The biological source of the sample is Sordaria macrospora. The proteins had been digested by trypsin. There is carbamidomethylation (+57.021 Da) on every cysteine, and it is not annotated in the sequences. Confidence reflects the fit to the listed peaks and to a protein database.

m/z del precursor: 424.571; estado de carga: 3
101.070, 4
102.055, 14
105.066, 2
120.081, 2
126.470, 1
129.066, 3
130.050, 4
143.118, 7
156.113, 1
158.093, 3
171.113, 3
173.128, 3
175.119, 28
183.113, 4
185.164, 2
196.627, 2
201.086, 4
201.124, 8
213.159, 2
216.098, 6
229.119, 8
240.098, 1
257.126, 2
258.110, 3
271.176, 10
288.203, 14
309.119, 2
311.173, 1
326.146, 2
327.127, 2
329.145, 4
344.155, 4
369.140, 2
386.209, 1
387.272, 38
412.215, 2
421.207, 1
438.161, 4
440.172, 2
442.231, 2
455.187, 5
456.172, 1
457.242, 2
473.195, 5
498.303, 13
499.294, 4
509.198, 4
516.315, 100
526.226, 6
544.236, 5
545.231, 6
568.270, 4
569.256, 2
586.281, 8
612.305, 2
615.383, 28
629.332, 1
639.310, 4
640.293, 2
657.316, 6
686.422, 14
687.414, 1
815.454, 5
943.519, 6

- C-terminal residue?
  Arginine, i.e. R.

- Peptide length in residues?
  It contains 12 residues.

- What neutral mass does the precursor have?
  By the relation M = (m/z − 1.00728) × 3, M is 1270.691 Da.

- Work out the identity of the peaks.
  {"175.119": "y1", "288.203": "y2", "387.272": "y3", "516.315": "y4", "615.383": "y5", "686.422": "y6", "815.454": "y7", "943.519": "y9", "201.124": "b2", "386.209": "b4", "457.242": "b5", "586.281": "b6", "657.316": "b7", "158.093": "y1-NH3", "271.176": "y2-NH3", "498.303": "y4-H2O", "499.294": "y4-NH3", "183.113": "b2-H2O", "311.173": "b3-H2O", "568.270": "b6-H2O", "569.256": "b6-NH3", "639.310": "b7-H2O", "640.293": "b7-NH3", "173.128": "a2", "129.066": "int. GA", "143.118": "int. AV-CO", "171.113": "int. AV", "185.164": "int. VL-CO", "201.086": "int. AE", "213.159": "int. VL", "216.098": "int. SQ", "229.119": "int. VE", "240.098": "int. GAE-H2O", "257.126": "int. QGA", "258.110": "int. GAE", "329.145": "int. GAEA", "344.155": "int. SQGA", "101.070": "Imm-Q", "102.055": "Imm-E"}

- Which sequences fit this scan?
  ISQGAEAVEVLR
Estimated confidence: 99%